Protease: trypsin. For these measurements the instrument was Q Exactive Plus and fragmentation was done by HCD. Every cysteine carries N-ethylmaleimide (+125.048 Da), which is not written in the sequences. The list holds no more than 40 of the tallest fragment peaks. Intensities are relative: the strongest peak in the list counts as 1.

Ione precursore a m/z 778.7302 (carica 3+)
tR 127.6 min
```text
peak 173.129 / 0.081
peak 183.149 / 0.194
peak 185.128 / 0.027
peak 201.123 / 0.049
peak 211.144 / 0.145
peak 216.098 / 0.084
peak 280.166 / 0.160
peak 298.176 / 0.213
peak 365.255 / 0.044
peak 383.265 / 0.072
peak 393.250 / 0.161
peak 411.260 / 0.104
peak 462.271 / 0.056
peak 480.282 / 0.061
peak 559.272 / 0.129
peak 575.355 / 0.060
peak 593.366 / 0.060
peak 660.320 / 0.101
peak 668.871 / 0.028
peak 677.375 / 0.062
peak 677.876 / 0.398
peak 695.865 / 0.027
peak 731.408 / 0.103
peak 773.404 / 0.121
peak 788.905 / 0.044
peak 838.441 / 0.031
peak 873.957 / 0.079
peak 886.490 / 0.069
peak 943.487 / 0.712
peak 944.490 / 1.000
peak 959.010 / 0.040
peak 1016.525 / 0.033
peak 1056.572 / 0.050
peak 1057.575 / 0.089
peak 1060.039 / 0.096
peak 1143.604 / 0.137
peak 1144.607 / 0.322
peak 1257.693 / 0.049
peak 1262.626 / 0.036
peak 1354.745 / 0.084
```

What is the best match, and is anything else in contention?
TNSDGLAVWKDNFLLTPEGEK [high, 99%]

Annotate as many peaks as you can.
b2	216.098
y5	559.272
y6	660.320
y12(2+)	695.865
y7	773.404
y13(2+)	788.905
y14(2+)	838.441
y15(2+)	873.957
y8	886.490
y17(2+)	959.010
y18(2+)	1016.525
y19(2+)	1060.039
y11	1262.626